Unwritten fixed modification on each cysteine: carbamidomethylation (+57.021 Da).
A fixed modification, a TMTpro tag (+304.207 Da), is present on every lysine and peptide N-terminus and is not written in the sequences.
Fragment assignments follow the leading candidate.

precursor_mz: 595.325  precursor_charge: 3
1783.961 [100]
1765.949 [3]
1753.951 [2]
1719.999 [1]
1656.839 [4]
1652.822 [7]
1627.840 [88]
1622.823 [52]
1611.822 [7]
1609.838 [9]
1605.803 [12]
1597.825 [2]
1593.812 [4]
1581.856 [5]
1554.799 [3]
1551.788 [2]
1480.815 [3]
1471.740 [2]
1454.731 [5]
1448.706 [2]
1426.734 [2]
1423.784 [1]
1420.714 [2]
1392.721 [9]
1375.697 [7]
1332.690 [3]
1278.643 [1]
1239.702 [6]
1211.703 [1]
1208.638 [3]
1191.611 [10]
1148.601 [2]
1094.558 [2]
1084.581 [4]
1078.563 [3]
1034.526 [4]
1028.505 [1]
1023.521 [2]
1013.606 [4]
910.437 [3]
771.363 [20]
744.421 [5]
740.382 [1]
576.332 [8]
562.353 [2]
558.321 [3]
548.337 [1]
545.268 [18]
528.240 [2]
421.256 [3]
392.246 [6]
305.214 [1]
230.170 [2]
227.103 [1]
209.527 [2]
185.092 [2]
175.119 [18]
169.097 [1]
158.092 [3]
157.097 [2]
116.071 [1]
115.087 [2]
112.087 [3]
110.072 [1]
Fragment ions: parent = 1783.961 | y7 = 771.363 | y1 = 175.119 | y5 = 545.268 | y11-NH3 = 1191.611 | y13 = 1392.721 | b13 = 1609.838 | b3 = 576.332 | y13-NH3 = 1375.697 | b9 = 1239.702 | b1 = 392.246 | b5 = 744.421 | a13 = 1581.856 | b7 = 1013.606 | y11 = 1208.638 | y8-NH3 = 910.437 | b3-H2O = 558.321 | b12 = 1480.815 | y1-NH3 = 158.092 | immonium R-NH3 = 112.087 | y10-NH3 = 1094.558 | y5-NH3 = 528.240 | y9-NH3 = 1023.521 | y12-NH3 = 1278.643 | b11 = 1423.784 | tag ion = 305.214 | a9 = 1211.703 | a3 = 548.337
Potential peptides:
* SPSPALRPEPSGER | firm
Modifications: only the fixed ones
Explained intensity: 51%

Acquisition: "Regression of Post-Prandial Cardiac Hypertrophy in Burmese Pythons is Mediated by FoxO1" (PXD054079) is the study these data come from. Sample from Python bivittatus. Experimental condition: material: heart ventricle tissue; mixed: pooled feeding timepoints (TMT multiplex). The digest was prepared with trypsin. The spectra were recorded on Q Exactive HF-X. Note that fragments of known charge are reported as if singly charged.